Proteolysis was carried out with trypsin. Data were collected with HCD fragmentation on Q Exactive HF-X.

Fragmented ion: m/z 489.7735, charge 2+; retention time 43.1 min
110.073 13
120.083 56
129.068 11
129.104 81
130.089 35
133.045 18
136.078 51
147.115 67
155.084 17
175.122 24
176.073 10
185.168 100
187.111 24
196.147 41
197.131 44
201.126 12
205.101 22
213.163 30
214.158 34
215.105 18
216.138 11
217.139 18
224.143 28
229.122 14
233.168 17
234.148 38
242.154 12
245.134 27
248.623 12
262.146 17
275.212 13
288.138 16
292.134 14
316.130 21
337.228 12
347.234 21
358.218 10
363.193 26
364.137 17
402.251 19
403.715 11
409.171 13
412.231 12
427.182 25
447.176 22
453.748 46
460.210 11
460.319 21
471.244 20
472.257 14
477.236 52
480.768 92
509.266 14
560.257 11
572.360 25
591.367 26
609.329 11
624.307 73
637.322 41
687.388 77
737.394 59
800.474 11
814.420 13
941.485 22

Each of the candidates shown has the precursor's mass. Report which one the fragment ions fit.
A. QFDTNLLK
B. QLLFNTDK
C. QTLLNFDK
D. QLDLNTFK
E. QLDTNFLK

B fits best. b and y ions with a match: 1 for A, 6 for B, 1 for C, 4 for D and 3 for E.

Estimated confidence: 0.99
Assigned peaks:
120.083 → imm(F)
129.104 → y1-H2O
130.089 → y1-NH3
147.115 → y1
214.158 → a2
224.143 → b2-H2O
242.154 → b2
262.146 → y2
337.228 → b3-H2O
363.193 → y3
460.210 → y4-NH3
477.236 → y4
480.768 → p-H2O(2+)
624.307 → y5
737.394 → y6
814.420 → b7-H2O